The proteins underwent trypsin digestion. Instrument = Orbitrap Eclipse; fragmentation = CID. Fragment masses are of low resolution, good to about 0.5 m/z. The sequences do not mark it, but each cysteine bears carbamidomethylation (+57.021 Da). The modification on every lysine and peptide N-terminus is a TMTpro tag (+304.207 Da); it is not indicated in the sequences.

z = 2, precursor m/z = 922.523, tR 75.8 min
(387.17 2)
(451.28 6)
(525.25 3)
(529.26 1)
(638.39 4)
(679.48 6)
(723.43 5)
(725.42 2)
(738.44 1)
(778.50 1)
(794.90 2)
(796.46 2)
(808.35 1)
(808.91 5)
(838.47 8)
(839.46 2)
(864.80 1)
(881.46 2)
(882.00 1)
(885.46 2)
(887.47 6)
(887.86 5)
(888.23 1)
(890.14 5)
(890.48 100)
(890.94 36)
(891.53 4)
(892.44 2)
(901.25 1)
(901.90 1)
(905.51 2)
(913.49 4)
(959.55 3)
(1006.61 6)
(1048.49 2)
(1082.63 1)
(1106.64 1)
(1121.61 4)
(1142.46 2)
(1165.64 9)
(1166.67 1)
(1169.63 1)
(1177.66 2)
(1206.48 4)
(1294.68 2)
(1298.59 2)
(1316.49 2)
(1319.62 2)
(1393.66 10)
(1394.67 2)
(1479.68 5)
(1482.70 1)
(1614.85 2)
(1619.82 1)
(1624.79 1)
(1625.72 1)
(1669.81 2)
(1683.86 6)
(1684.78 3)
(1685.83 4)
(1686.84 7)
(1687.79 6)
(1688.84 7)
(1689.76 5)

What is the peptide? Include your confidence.
RFDDVLDEVK (90%); RFDDVIDEVK (10%)

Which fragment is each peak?
451.28: y1
679.48: y3
723.43: b3
838.47: b4
839.46: b4 iso1
890.48: y5-NH3
913.49: precursor-H2O^2
1006.61: y6
1121.61: y7
1165.64: b7
1166.67: b7 iso1
1294.68: b8
1393.66: b9
1394.67: b9 iso1

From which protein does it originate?
Phospho-2-dehydro-3-deoxyheptonate aldolase (KY5_2099c, A0A291Q6K7), residues 405 to 414; it is shared, with other genes numbering 2.

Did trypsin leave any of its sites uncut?
1 found, after R1.

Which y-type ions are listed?
y1, y3, y6 and y7.

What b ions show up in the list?
b3, b4, b7, b8 and b9.